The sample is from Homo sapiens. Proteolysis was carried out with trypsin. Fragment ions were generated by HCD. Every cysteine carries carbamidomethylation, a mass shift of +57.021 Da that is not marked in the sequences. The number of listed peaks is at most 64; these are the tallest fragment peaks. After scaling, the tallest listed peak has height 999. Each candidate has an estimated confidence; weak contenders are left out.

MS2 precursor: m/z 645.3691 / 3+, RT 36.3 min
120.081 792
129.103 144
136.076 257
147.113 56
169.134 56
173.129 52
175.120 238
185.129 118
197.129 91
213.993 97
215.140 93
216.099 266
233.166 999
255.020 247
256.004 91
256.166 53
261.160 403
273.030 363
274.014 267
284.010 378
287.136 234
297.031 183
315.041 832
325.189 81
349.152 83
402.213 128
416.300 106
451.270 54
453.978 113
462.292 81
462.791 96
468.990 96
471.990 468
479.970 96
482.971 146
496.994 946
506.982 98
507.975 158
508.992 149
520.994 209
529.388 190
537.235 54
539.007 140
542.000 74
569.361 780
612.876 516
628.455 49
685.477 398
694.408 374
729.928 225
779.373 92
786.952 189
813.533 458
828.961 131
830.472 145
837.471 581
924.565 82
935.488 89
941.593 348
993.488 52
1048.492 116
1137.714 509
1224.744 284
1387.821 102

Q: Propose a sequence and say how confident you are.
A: FLTNAYSPVQQGVIIKR
Confidence: almost certain, 99%
Not ruled out: -

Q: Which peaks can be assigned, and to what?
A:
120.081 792 imm. F
129.103 144 ?
136.076 257 imm. Y
147.113 56 ?
169.134 56 internal PV-CO
173.129 52 ?
175.120 238 y1
185.129 118 ?
197.129 91 internal PV
213.993 97 ?
215.140 93 internal LT
216.099 266 internal TN
233.166 999 a2
255.020 247 ?
256.004 91 ?
256.166 53 ?
261.160 403 b2
273.030 363 ?
274.014 267 ?
284.010 378 ?
287.136 234 internal TNA
297.031 183 ?
315.041 832 ?
325.189 81 internal PVQ
349.152 83 internal NAY
402.213 128 ?
416.300 106 y3
451.270 54 ?
453.978 113 ?
462.292 81 ?
462.791 96 y8-NH3++
468.990 96 ?
471.990 468 ?
479.970 96 ?
482.971 146 ?
496.994 946 ?
506.982 98 ?
507.975 158 ?
508.992 149 ?
520.994 209 ?
529.388 190 y4
537.235 54 ?
539.007 140 ?
542.000 74 ?
569.361 780 y10++
612.876 516 y11++
628.455 49 y5
685.477 398 y6
694.408 374 y12++
729.928 225 y13++
779.373 92 b7-H2O
786.952 189 y14++
813.533 458 y7
828.961 131 y15-NH3++
830.472 145 ?
837.471 581 y15++
924.565 82 y8-NH3
935.488 89 ?
941.593 348 y8
993.488 52 ?
1048.492 116 ?
1137.714 509 y10
1224.744 284 y11
1387.821 102 y12

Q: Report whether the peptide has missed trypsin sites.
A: Count: 1. Location: after K16.

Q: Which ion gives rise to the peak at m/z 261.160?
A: The identity of the m/z 261.160 peak is b2: the first 2 residues (FL), charge 1+.

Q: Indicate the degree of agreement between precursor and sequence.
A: The m/z should be 645.3668 in theory, so the error is +3.6 ppm.